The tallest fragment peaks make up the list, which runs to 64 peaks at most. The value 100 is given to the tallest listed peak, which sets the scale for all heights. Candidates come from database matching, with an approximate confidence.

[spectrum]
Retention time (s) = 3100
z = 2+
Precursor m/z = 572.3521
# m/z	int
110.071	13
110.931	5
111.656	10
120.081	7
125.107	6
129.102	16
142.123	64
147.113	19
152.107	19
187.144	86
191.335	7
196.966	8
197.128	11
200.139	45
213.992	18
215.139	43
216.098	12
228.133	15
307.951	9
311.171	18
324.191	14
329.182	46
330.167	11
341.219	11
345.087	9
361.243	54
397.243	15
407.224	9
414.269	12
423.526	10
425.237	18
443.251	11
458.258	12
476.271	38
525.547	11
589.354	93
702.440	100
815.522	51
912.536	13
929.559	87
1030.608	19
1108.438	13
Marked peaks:
129.102,y1-18
147.113,y1
187.144,a2
197.128,b2-18
200.139,internal-NL-28
215.139,b2
216.098,internal-TN
228.133,internal-NL
311.171,b3-18
329.182,b3
330.167,internal-LDT
341.219,internal-NLL
361.243,y3
425.237,b4-17
443.251,internal-LLDT
458.258,y4-18
476.271,y4
589.354,y5
702.440,y6
815.522,y7
912.536,y8-17
929.559,y8
1030.608,y9
Leading candidate: LTNLLLDTLK - 99%
Mods: none
Monoisotopic mass: 1142.6911 Da
Precursor mass error: -1.2 ppm
Share of listed intensity explained: 76%
Bonds covered: 8 of 9
Protein match: Polyprenol dehydrogenase (DHRSX, Q8N5I4)
Residues: 158-167
Organism: Homo sapiens
Observed mass: 1142.690 Da
Residues the ladder does not order: T8-L9

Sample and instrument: Sample species: Homo sapiens. Spectra were acquired by HCD fragmentation.